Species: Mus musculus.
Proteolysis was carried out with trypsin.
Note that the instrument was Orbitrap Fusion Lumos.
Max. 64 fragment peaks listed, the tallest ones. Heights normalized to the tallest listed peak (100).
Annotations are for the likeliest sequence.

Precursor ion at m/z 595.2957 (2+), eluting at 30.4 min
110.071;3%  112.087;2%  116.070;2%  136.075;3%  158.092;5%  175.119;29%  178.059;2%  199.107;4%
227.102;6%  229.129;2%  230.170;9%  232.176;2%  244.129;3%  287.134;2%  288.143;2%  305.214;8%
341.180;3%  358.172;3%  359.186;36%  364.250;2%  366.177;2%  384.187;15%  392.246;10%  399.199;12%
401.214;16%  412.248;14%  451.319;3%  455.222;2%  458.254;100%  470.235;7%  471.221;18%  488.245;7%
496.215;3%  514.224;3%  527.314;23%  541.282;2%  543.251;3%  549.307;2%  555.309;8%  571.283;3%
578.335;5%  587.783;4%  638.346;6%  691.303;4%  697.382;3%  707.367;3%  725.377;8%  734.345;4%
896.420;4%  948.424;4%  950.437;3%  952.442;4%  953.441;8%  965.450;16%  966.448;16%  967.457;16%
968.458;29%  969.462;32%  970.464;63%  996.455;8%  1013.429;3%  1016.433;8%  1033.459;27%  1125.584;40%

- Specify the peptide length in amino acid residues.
  Peptide length = 7 residues.

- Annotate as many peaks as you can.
  112.087 Imm-R-NH3
136.075 Imm-Y
158.092 y1-NH3
175.119 y1
287.134 y2-NH3
305.214 cleaved tag
364.250 a1
384.187 y3-NH3
392.246 b1
401.214 y3
470.235 y4-H2O
471.221 y4-NH3
488.245 y4
527.314 a2
555.309 b2
571.283 y5-CH4SO
638.346 b3-CH4SO
725.377 b4-CH4SO
734.345 y6-CH4SO

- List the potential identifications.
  {"[TMTpro]-SYM[Oxidation]SPER": "very strong"}

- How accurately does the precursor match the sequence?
  Using the theoretical m/z of 595.2958, one obtains an error of -0.1 ppm.